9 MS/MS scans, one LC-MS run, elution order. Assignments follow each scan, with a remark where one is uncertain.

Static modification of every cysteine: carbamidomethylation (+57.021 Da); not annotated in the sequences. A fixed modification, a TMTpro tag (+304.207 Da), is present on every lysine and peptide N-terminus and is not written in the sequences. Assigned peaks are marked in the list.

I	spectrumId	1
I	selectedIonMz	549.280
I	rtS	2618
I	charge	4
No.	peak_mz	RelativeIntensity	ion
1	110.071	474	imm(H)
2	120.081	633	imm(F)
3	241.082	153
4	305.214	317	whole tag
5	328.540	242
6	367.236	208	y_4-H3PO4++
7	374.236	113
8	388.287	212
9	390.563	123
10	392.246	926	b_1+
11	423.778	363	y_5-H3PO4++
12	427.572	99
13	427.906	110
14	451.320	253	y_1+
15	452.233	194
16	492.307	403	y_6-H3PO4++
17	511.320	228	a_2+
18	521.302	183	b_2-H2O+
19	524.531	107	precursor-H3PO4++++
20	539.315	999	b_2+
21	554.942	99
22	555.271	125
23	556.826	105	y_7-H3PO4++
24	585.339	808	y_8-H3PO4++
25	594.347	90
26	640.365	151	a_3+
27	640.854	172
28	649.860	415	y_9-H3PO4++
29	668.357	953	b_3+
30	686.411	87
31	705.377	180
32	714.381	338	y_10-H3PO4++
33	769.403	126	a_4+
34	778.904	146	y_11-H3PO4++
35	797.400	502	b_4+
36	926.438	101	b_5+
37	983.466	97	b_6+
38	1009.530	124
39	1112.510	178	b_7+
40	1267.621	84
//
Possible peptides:
1. SFEEEGEHLGS(+79.97)RK with an M+1 precursor (very high, 99%)
Modifications: phosphorylation on S11 | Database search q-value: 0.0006 | Residues the ladder does not order: H8-R12

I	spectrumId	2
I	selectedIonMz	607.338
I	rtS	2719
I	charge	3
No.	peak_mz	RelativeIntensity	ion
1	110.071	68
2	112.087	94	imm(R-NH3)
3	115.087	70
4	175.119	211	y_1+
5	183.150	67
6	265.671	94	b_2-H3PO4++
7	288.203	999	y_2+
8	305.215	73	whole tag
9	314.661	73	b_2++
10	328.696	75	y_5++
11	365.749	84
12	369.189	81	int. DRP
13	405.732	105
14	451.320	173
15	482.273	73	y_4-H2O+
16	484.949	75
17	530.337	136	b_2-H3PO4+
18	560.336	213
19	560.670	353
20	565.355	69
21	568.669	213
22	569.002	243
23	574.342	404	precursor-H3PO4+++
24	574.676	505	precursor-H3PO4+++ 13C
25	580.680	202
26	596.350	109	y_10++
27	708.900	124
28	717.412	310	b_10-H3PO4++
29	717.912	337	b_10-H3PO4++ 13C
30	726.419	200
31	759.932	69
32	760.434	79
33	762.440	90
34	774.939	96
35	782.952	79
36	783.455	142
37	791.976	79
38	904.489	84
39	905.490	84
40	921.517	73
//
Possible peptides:
1. RS(+79.97)PLPIDRPDLR with an M+1 precursor (moderate, 65%)

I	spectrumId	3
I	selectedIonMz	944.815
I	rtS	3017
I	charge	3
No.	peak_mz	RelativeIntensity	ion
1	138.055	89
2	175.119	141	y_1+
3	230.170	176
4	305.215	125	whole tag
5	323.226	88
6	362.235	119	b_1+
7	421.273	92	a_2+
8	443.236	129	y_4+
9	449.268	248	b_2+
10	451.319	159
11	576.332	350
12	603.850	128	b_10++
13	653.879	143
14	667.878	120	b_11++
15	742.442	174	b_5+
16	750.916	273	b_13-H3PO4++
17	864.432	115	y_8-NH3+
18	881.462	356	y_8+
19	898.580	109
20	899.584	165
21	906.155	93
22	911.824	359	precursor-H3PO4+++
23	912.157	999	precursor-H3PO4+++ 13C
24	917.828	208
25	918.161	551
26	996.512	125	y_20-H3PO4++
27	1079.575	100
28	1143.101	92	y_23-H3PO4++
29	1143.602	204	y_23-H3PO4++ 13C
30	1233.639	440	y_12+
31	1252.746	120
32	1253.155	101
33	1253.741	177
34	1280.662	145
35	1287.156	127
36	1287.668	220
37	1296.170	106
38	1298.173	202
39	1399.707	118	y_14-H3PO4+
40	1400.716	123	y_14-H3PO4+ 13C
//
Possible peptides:
1. GSPPVPGGPRQPS(+79.97)PGPTPPPFPGNR with an M+1 precursor (high, 90%)
Modifications: phosphorylation on S13 | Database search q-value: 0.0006 | Residues the ladder does not order: P3-V5, P6-R10, P12-S13, P14-T17, P18-F21, P22-N24

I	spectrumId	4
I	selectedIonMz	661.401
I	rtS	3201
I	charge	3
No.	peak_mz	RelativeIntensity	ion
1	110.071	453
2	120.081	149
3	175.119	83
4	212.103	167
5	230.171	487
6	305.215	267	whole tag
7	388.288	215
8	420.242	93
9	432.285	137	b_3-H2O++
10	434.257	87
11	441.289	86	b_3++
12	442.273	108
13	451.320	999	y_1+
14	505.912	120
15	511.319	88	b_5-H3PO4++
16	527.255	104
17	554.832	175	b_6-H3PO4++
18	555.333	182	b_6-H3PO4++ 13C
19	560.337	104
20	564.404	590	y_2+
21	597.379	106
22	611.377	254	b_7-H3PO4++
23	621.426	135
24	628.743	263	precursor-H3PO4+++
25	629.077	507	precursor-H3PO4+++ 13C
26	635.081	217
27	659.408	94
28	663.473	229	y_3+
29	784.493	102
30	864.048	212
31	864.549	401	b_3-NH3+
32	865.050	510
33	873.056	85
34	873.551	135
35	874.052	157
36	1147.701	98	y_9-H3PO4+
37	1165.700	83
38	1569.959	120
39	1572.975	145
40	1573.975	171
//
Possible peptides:
1. KGSS(+79.97)ASLVLK (low, 50%)
2. KGS(+79.97)SASLVLK (low, 45%)
Localization is not certain.

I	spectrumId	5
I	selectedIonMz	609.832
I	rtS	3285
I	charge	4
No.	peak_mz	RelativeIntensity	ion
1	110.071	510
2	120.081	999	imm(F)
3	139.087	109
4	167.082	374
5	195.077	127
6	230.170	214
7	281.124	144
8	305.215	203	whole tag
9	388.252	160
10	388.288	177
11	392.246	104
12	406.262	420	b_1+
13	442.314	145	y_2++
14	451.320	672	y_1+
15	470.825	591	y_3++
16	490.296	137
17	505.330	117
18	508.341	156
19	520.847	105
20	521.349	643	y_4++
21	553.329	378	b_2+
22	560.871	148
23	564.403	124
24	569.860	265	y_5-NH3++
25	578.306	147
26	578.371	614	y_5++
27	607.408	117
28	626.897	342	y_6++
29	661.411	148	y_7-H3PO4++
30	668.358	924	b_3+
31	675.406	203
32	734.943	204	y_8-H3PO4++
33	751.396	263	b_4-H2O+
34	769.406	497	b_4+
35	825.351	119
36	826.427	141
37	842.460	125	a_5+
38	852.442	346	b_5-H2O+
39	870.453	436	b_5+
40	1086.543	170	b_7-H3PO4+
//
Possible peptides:
1. TFDTTFS(+79.97)PNTGKK (very high, 99%)
Modifications: phosphorylation on S7 | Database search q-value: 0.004 | Peptide ends: one end was not made by the enzyme | Residues the ladder does not order: F6-S7

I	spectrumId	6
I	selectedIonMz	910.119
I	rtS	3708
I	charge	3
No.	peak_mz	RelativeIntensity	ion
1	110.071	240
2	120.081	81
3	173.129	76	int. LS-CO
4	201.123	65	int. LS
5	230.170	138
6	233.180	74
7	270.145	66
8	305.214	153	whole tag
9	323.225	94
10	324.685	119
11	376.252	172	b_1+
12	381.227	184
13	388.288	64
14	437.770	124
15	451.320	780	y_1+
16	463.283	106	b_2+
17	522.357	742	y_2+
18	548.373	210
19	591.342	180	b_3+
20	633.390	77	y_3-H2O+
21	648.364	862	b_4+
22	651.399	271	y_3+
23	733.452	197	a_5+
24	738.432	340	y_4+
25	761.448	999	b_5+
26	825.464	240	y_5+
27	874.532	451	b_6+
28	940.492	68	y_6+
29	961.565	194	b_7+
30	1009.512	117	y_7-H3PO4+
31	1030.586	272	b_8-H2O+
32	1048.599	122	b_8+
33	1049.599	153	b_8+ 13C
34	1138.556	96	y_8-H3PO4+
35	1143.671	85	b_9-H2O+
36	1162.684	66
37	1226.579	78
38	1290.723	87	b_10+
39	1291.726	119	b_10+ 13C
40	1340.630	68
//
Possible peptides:
1. ASQGLLSSIENSES(+79.97)DSSEAK with an M+1 precursor (moderate, 80%)
2. ASQGLLSSIENS(+79.97)ESDSSEAK with an M+1 precursor (very low, 15%)
Localization is not certain.

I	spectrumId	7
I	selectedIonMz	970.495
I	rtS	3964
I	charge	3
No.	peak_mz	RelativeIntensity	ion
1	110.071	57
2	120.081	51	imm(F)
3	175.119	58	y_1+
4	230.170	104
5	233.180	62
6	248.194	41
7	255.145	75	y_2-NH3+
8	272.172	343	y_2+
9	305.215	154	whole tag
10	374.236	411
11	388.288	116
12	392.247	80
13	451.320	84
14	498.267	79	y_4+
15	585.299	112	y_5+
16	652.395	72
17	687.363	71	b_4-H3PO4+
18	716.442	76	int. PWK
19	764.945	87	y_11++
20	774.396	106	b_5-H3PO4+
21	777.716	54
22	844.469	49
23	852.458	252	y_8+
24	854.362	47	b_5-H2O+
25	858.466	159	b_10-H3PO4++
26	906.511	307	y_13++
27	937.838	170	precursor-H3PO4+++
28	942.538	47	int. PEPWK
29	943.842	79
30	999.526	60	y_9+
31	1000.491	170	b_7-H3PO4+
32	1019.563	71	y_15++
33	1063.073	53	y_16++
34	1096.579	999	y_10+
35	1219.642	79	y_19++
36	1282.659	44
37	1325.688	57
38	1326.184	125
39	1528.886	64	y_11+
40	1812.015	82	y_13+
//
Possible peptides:
1. S(+79.97)PSESPEPWKPFPAVSPEPR (moderate, 75%)
2. SPS(+79.97)ESPEPWKPFPAVSPEPR (very low, 20%)
Localization is not certain.

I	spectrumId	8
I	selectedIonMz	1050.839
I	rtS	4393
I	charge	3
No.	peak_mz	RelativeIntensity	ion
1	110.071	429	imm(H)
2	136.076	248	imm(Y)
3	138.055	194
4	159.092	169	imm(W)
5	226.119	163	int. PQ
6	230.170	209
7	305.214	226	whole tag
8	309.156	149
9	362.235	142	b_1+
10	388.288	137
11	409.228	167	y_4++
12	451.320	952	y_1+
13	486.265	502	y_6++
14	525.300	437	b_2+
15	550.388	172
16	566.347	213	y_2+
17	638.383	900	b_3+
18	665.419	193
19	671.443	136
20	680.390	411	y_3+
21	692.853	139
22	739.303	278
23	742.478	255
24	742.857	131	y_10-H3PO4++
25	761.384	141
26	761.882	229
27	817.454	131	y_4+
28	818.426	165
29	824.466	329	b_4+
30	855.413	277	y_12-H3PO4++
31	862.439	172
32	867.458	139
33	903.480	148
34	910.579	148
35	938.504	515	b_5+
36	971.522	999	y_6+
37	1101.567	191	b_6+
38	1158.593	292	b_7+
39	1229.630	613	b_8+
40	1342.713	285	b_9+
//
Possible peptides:
1. GYIWNYGAIPQT(+79.97)WEDPGHNDK with an M+1 precursor (very high, 99%)
Modifications: phosphorylation on T12 | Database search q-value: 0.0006 | Residues the ladder does not order: P10-D15, P16-G17

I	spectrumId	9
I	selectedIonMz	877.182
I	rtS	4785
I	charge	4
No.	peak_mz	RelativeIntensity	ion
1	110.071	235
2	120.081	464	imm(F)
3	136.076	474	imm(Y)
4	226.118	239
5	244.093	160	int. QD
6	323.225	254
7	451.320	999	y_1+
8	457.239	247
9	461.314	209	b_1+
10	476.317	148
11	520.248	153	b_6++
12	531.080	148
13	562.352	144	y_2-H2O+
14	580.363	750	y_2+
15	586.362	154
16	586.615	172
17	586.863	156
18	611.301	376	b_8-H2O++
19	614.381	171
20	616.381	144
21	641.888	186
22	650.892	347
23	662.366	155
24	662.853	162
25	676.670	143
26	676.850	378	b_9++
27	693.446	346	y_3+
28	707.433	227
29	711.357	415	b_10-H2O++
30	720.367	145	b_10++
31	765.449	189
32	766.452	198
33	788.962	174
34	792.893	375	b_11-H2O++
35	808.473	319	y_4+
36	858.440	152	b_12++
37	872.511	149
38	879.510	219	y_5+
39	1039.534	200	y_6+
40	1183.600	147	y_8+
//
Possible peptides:
1. RPS(+79.97)EGQSLISYLSEQDFGSCADLEK with an M+1 precursor (moderate, 65%)
2. RPSEGQS(+79.97)LISYLSEQDFGSCADLEK with an M+1 precursor (very low, 30%)
Localization is not certain.

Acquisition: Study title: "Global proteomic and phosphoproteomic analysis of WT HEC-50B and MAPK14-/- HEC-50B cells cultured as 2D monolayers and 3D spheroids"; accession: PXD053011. Origin (species): Homo sapiens. Proteins were digested with trypsin. How were the spectra acquired? On Orbitrap Exploris 480, using HCD.